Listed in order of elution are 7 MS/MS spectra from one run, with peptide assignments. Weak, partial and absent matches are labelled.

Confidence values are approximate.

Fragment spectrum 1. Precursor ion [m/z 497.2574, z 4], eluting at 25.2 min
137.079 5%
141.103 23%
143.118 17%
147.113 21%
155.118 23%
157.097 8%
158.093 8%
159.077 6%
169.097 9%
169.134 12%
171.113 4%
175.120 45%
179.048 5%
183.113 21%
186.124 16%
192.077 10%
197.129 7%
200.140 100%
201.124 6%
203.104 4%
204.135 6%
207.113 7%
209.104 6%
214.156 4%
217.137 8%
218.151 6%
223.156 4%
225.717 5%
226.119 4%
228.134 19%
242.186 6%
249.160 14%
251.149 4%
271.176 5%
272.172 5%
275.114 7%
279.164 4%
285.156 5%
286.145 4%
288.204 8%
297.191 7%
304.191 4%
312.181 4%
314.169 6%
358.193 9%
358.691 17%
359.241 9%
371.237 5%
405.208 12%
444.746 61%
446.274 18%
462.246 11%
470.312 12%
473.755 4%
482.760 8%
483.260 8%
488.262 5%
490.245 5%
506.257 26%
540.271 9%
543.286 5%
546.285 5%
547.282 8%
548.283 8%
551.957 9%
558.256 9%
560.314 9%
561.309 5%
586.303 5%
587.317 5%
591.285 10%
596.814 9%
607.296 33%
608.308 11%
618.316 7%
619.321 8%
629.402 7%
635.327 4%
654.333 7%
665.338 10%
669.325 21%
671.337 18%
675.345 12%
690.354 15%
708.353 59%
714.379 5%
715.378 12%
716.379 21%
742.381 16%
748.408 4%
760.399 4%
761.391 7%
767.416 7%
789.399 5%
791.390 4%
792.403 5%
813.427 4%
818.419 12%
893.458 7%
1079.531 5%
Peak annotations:
- y1, 175.120
- y3, 405.208
- y4, 506.257
- y5, 607.296
- y6, 708.353
- y8, 893.458
- y9^2, 482.760
- y10, 1079.531
- y10^2, 540.271
- y11^2, 596.814
- y12^2, 665.338
- b2, 228.134
- b3, 285.156
- b5, 586.303
- b10^2, 547.282
- b13^2, 690.354
- y1-17, 158.093
- y9-18^2, 473.755
- a2, 200.140
- y9^2 iso1, 483.260
Candidates:
#1 NIGIM[+57.0215]AHIDAGKTTTTER	less likely, 30%
#2 [+57.0215]-NIGIMAHIDAGKTTTTER	less likely, 30%
#3 NIGIMAH[+57.0215]IDAGKTTTTER	less likely, 5%

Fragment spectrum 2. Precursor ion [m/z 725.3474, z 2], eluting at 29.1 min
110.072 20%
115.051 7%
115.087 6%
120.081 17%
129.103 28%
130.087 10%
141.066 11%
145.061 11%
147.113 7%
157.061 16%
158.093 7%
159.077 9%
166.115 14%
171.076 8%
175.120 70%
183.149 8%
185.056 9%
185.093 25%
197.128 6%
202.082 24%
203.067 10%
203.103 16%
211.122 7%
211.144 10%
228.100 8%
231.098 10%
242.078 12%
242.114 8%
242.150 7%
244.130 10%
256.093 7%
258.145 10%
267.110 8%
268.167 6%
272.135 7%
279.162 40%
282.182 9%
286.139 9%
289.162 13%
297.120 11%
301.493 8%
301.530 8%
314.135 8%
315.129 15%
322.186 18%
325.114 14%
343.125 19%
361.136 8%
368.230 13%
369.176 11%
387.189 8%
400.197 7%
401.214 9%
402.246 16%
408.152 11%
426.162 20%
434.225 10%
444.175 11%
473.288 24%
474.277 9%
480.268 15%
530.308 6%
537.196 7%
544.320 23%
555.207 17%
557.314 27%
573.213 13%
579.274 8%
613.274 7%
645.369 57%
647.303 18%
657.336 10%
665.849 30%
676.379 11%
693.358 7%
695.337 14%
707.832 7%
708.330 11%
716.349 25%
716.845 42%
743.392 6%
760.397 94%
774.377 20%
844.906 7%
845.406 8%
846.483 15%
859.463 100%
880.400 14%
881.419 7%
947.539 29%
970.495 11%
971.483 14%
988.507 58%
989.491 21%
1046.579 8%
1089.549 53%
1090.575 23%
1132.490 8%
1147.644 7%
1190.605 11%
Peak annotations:
- y1, 175.120
- y2, 289.162
- y3, 402.246
- y4, 473.288
- y5, 544.320
- y6, 645.369
- y7, 760.397
- y8, 859.463
- y9, 988.507
- y10, 1089.549
- y11, 1190.605
- b2, 203.067
- b4, 361.136
- y1-17, 158.093
- y2-17, 272.135
- y9-18, 970.495
- y9-17, 971.483
- b2-18, 185.056
- b3-18, 242.078
- b4-18, 343.125
- b5-18, 444.175
- b6-18, 573.213
- prec-18^2, 716.349
- internal GT-18, 141.066
- internal GT, 159.077
- internal TT-18, 185.093
- internal TT, 203.103
- internal TE, 231.098
- internal TAA, 244.130
- internal VDTA, 387.189
- prec-18^2 iso1, 716.845
Candidates:
#1 SN[+0.9840]GTTEVDTAALNR	almost certain, 98%
Mods: deamidation on N2
Molecular formula: C57H96N18O26
Share of listed intensity explained: 48%
Organism: Streptomyces peucetius

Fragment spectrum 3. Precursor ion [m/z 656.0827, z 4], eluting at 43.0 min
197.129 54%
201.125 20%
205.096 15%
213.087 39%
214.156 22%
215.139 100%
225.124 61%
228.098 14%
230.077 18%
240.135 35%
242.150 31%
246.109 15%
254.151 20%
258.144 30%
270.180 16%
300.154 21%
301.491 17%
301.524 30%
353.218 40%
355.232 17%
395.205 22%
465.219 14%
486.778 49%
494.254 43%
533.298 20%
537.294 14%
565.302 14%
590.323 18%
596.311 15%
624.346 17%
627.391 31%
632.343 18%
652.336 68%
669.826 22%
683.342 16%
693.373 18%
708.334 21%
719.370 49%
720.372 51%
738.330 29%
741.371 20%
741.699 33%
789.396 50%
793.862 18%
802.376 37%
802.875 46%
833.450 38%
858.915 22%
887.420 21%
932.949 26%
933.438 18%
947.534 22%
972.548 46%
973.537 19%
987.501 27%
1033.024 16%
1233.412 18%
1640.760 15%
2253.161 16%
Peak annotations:
- y4, 565.302
- y5, 652.336
- y6, 789.396
- y6^2, 395.205
- y8, 987.501
- y8^2, 494.254
- y13^2, 738.330
- y14^2, 802.376
- y15^2, 858.915
- y20^3, 741.371
- b3, 300.154
- y14-17^2, 793.862
- b2-18, 225.124
- a2, 215.139
- internal TGS-18, 228.098
- internal GVT-18, 240.135
- internal TGS, 246.109
- internal GVT, 258.144
- internal LGV, 270.180
- y20^3 iso1, 741.699
- y14^2 iso1, 802.875
Candidates:
#1 ELGVTGSLFIKDDSGNPTHSFKDR with an M+1 precursor	highly likely, 90%
Mods: none
Molecular formula: C114H178N32O39
Share of listed intensity explained: 43%

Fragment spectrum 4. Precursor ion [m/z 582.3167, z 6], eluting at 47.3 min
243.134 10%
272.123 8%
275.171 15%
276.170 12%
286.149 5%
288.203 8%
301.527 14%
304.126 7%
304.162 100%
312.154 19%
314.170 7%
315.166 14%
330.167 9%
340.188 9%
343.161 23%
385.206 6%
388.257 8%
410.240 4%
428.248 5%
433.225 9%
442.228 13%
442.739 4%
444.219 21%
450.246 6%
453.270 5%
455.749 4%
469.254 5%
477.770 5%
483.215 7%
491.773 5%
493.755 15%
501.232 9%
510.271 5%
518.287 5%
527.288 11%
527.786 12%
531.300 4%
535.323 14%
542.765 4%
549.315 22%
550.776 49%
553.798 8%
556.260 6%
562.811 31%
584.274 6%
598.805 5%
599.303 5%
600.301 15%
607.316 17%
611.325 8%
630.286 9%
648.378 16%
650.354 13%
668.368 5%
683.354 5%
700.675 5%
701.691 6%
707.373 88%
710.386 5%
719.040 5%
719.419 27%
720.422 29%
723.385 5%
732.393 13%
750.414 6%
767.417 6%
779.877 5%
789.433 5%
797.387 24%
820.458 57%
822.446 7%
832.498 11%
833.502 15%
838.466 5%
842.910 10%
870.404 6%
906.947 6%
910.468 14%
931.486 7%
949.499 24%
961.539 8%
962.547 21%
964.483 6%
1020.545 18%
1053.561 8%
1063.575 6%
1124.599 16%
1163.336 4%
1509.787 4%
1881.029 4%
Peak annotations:
- y2, 304.162
- y5, 630.286
- y7^2, 444.219
- y8^2, 493.755
- y9^2, 550.776
- y10^2, 607.316
- y15^2, 842.910
- y16^2, 906.947
- b9^2, 442.228
- b10^2, 491.773
- b11, 1053.561
- b11^2, 527.288
- b12, 1124.599
- b12^2, 562.811
- b13^2, 611.325
- b15^2, 732.393
- b17^2, 838.466
- y2-18, 286.149
- y7-17, 870.404
- y10-17^2, 598.805
- b9-18^2, 433.225
- b11-18^2, 518.287
- b12-18^2, 553.798
- b15-18^2, 723.385
- internal KGE, 315.166
- internal PIE, 340.188
- internal LNVT, 428.248
- internal PIEI, 453.270
- b11^2 iso1, 527.786
- y10-17^2 iso1, 599.303
Candidates:
#1 GSKGTLTHTVAAPIEIVKGEEGVLNVTRPNDER with an M+1 precursor	highly likely, 90%
Mods: none
Molecular formula: C149H251N45O51
Share of listed intensity explained: 37%
Organism: Streptomyces peucetius

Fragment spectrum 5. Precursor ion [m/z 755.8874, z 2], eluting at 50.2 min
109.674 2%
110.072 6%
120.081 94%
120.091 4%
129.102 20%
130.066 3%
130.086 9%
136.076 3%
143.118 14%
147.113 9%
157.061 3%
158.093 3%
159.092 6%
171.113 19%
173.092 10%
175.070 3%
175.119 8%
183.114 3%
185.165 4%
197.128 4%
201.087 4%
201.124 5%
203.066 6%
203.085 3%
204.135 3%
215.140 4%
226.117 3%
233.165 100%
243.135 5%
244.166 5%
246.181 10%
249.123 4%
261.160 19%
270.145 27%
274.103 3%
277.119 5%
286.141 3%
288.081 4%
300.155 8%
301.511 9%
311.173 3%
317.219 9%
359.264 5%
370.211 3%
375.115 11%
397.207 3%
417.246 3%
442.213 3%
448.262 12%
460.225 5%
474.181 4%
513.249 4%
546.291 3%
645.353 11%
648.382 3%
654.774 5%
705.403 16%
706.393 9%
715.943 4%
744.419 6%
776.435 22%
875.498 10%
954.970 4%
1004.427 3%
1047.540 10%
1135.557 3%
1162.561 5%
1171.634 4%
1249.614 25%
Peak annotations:
- y1, 147.113
- y2, 246.181
- y3, 317.219
- y4, 448.262
- y6, 648.382
- y7, 705.403
- y8, 776.435
- y9, 875.498
- y11, 1047.540
- y12, 1162.561
- y13, 1249.614
- b2, 261.160
- y1-18, 129.102
- y1-17, 130.086
- a2, 233.165
- internal VA-28, 143.118
- internal VA, 171.113
- internal SD-28, 175.070
- internal IS-18, 183.114
- internal IS, 201.124
- internal SD, 203.066
- internal MA, 203.085
- internal DVA, 286.141
- internal DGD, 288.081
- internal SDGD, 375.115
- imm F, 120.081
Candidates:
#1 FISDGDVAGSIMAVK with an M+1 precursor	almost certain, 99%
Mods: none
Molecular formula: C66H108N16O22S
Share of listed intensity explained: 67%
Organism: Streptomyces peucetius

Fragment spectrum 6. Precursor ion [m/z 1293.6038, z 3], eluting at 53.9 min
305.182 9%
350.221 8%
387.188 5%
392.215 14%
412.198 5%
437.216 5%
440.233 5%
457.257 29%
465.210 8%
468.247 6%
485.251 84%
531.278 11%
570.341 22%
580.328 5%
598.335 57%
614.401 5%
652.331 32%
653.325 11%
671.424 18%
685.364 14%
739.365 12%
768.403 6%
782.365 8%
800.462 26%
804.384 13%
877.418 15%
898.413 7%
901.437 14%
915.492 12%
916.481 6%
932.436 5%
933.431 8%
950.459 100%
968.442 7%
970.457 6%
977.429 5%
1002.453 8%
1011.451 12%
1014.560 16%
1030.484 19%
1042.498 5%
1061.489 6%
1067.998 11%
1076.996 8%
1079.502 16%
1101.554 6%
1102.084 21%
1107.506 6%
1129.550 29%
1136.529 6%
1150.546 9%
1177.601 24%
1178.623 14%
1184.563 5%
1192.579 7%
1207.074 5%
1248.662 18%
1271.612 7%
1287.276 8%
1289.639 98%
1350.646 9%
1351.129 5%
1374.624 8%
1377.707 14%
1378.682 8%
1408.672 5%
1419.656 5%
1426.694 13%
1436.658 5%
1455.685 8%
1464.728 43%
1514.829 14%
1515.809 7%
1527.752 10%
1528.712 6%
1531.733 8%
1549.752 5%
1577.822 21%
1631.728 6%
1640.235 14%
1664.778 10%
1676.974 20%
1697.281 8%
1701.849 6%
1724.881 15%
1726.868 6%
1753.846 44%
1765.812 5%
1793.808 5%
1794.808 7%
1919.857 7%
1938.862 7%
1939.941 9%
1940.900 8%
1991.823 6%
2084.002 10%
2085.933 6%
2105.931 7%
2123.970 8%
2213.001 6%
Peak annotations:
- y3, 305.182
- y4, 392.215
- y6, 652.331
- y7, 739.365
- y9, 950.459
- y10, 1079.502
- y11, 1192.579
- y12, 1289.639
- y13, 1426.694
- y14, 1527.752
- y16, 1753.846
- y16^2, 877.418
- y17, 1939.941
- y17^2, 970.457
- y19, 2084.002
- y19^2, 1042.498
- y20, 2213.001
- y25^2, 1374.624
- y30^2, 1640.235
- b4, 485.251
- b5, 598.335
- b6, 685.364
- b8, 901.437
- b9, 1030.484
- b10, 1129.550
- b13, 1436.658
- b14, 1549.752
- b15, 1664.778
- b16, 1793.808
- b19, 2123.970
- y9-18, 932.436
- y9-17, 933.431
- y10-18, 1061.489
- y12-18, 1271.612
- y13-18, 1408.672
- y30-17^2, 1631.728
- b5-18, 580.328
- b7-18, 768.403
- b14-18, 1531.733
- b18-18, 1919.857
- b19-18, 2105.931
- a4, 457.257
- a5, 570.341
- a10, 1101.554
- prec-17^3, 1287.276
- internal VHI, 350.221
- internal PETH, 465.210
- b16 iso1, 1794.808
Candidates:
#1 TFVHISTDEVYGSIDEGSWPETHPLEPNSPYSSAK with an M+2 precursor	almost certain, 99%
Mods: none
Molecular formula: C173H250N42O60
Share of listed intensity explained: 61%
Organism: Streptomyces peucetius

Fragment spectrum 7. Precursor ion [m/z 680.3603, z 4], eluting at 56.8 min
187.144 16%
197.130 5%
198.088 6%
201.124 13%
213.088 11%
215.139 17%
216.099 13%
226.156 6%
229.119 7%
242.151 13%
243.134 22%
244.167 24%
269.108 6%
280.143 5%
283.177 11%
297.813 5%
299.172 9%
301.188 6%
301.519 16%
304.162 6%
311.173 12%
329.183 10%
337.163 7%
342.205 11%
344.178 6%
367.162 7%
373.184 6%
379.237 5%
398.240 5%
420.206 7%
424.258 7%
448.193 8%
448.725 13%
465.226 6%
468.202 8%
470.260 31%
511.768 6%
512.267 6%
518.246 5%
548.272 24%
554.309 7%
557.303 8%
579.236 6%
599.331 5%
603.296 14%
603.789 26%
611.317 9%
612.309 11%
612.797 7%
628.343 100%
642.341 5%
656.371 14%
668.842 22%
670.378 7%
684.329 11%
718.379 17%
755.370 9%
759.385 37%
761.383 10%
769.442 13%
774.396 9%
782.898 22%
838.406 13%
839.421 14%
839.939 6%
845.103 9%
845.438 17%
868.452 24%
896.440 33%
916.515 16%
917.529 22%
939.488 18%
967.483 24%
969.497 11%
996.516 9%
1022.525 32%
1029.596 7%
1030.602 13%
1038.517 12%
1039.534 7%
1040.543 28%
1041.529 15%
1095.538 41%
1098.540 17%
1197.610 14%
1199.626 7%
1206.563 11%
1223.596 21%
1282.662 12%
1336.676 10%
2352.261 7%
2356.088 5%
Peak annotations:
- y2, 304.162
- y5, 628.343
- y6, 759.385
- y7, 896.440
- y7^2, 448.725
- y8, 967.483
- y9, 1038.517
- y10, 1095.538
- y10^2, 548.272
- y11, 1223.596
- y11^2, 612.309
- y12, 1336.676
- y12^2, 668.842
- y13^2, 718.379
- y14^2, 782.898
- y23^3, 845.103
- b5, 557.303
- b6, 656.371
- b8, 868.452
- b9, 939.488
- b10, 1040.543
- b12, 1282.662
- y5-17, 611.317
- y11-17, 1206.563
- y11-18^2, 603.296
- y11-17^2, 603.789
- y14-17^2, 774.396
- b10-18, 1022.525
- b10-18^2, 511.768
- b10-17^2, 512.267
- a3, 244.167
- internal TL-28, 187.144
- internal VP, 197.130
- internal IS, 201.124
- internal PD, 213.088
- internal TL, 215.139
- internal EV, 229.119
- internal IQ, 242.151
- internal LE, 243.134
- internal HM, 269.108
- internal AAH, 280.143
- internal IQG, 299.172
- internal GAAH, 337.163
- internal LEV, 342.205
- internal SER, 373.184
- internal VIQG, 398.240
- internal EVIQ, 470.260
- y23^3 iso1, 845.438
Candidates:
#1 AISERVPDATLEVIQGAAHMPNLER with an M+1 precursor	almost certain, 99%
Mods: none
Molecular formula: C116H193N35O38S
Share of listed intensity explained: 68%

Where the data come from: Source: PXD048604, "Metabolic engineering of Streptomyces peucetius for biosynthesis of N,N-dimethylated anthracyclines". Sample origin: Streptomyces peucetius subsp. caesius. Digested with trypsin. The instrument was Q Exactive HF, and the fragmentation method was HCD.